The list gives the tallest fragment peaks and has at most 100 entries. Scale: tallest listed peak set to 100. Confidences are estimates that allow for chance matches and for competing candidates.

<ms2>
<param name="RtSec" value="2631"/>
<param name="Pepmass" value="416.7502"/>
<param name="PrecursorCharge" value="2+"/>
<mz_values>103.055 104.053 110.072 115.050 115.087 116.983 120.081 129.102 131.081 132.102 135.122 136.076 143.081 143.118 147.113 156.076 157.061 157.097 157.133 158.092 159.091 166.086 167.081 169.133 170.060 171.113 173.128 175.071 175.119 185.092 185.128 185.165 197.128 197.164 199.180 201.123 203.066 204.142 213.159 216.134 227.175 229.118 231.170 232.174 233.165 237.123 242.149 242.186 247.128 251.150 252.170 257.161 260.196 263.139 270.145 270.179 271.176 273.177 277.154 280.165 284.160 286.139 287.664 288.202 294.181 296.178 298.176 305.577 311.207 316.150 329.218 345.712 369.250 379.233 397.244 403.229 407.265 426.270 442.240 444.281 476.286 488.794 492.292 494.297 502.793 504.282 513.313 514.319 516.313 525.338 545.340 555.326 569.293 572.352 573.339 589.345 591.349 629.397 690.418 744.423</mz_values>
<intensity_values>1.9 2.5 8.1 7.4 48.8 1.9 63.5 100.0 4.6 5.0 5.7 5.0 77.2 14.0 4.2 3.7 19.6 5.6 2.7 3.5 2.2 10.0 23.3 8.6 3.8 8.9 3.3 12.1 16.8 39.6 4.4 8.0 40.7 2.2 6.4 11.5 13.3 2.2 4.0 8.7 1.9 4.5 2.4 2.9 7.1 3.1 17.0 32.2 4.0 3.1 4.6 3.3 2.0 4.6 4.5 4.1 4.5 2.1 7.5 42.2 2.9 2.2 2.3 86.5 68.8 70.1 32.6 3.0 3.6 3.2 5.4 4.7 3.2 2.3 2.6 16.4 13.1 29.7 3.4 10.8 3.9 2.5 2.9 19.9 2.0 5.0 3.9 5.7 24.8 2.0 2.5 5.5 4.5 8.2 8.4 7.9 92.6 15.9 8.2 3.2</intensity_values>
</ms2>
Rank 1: AAVPSIKF (prob. 99%)
Mods: none
Chemical formula: C40H65N9O10
Monoisotopic mass: 831.4854 Da
Share of listed intensity explained: 47%
Backbone bonds with an ion: 6 of 7
Protein: Phosphoglycerate kinase 1 (Pgk1, P09411)
Protein's organism: Mus musculus
Measured neutral mass: 831.486 Da
Specificity: one end was not made by the enzyme
Order not shown by the fragments: none
Peak assignments:
* 115.087 = a2
* 120.081 = immonium F
* 143.081 = b2
* 166.086 = y1
* 242.149 = b3
* 277.154 = y2-NH3
* 280.165 = int PSI-H2O
* 284.160 = int VPS
* 287.664 = y5-NH3^2
* 294.181 = y2
* 296.178 = y5^2
* 298.176 = int PSI
* 311.207 = int SIK-H2O
* 329.218 = int SIK
* 345.712 = y6^2
* 397.244 = int VPSI
* 407.265 = y3
* 426.270 = int PSIK
* 476.286 = y4-H2O
* 494.297 = y4
* 573.339 = y5-H2O
* 591.349 = y5
* 690.418 = y6
* 744.423 = y7-NH3

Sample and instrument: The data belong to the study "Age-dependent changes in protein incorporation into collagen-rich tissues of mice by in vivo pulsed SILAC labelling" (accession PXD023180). Source species: Mus musculus. Recorded for this sample: treatment: pulsed SILAC heavy lysine diet. Digestion: trypsin. The experiment used HCD for fragmentation.